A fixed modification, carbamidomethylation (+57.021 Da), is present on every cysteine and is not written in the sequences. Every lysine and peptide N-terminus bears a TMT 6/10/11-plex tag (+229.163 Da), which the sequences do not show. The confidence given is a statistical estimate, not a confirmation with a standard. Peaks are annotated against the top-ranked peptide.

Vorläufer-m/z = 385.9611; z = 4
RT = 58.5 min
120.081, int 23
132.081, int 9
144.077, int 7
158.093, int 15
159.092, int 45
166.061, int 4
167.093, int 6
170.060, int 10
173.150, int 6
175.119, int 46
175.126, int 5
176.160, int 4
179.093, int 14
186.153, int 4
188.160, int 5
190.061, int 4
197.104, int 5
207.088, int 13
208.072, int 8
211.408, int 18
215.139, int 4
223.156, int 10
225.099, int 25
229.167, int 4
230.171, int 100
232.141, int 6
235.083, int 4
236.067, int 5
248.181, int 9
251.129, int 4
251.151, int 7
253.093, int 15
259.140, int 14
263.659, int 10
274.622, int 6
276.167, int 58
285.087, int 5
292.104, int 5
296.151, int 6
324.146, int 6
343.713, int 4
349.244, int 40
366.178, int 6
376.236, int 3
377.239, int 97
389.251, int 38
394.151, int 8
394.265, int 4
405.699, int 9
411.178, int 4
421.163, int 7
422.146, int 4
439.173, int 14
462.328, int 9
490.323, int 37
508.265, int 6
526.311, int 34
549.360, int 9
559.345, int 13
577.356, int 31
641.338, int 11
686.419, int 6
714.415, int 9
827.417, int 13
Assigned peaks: immonium F at 120.081; y1-NH3+ at 158.093; immonium W at 159.092; y1+ at 175.119; internal SH-CO at 197.104; internal SH-H2O at 207.088; internal IT at 215.139; internal HI-CO at 223.156; internal SH at 225.099; intact tag at 230.171; internal HI at 251.151; internal DH at 253.093; y2-NH3+ at 259.140; y4++ at 263.659; y2+ at 276.167; internal HW-CO at 296.151; internal HW at 324.146; a1+ at 349.244; internal DHI at 366.178; b1+ at 377.239; y3+ at 389.251; y6-NH3++ at 405.699; internal SHW at 411.178; internal HWD at 439.173; a2+ at 462.328; b2+ at 490.323; b6++ at 508.265; y4+ at 526.311; a3+ at 549.360; b3-H2O+ at 559.345; b3+ at 577.356; y5+ at 641.338; a4+ at 686.419; b4+ at 714.415; y6+ at 827.417
Sequences that fit:
1. FLSHWDHITR (confidence 0.99)
Chemical formula: C69[13C]4H106N19[15N]O17
Intensity explained: 81%
Bonds covered: 9 of 9
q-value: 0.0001
Precursor neutral mass: 1539.815 Da

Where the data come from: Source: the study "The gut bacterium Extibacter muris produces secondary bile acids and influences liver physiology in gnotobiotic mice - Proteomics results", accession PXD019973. Sample: Mus musculus. The sample: material: liver. Digestion: trypsin. What were the spectra measured on? Q Exactive HF.